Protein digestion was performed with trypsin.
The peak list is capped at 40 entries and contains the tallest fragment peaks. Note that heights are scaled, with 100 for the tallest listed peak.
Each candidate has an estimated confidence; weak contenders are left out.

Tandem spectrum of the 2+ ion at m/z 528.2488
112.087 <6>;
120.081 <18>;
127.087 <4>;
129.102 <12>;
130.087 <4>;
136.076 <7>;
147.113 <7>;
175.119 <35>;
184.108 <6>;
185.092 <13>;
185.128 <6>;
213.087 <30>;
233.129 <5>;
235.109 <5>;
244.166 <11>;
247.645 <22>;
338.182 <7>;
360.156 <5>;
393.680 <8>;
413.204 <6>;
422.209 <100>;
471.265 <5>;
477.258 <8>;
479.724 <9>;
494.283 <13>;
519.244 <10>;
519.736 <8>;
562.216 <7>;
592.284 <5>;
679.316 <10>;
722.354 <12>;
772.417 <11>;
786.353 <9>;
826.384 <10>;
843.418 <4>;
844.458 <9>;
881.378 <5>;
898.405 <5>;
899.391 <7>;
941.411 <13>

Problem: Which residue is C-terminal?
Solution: Arginine, symbol R.

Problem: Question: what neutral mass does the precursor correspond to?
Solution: By the relation M = (m/z − 1.00728) × 2, M is 1054.483 Da.

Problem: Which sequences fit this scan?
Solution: PDFSDYRR
Confidence: 98%

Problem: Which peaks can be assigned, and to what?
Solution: {"422.209": "y_6(2+)", "175.119": "y_1", "213.087": "b_2", "120.081": "immonium F", "494.283": "y_3", "185.092": "a_2", "941.411": "y_7-17", "826.384": "y_6-17", "679.316": "y_5-17", "519.244": "precursor-18(2+)", "479.724": "y_7(2+)", "519.736": "precursor-17(2+)", "477.258": "y_3-17", "562.216": "b_5", "136.076": "immonium Y", "413.204": "y_6-18(2+)", "112.087": "immonium R-17", "881.378": "b_7", "360.156": "b_3", "592.284": "y_4-17", "235.109": "internal FS", "843.418": "y_6"}

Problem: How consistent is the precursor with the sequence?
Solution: A theoretical m/z of 528.2489 puts the error at -0.2 ppm.

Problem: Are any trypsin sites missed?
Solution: Uncut after R7; total 1.

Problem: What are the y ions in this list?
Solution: y1, y3, y6 and y7.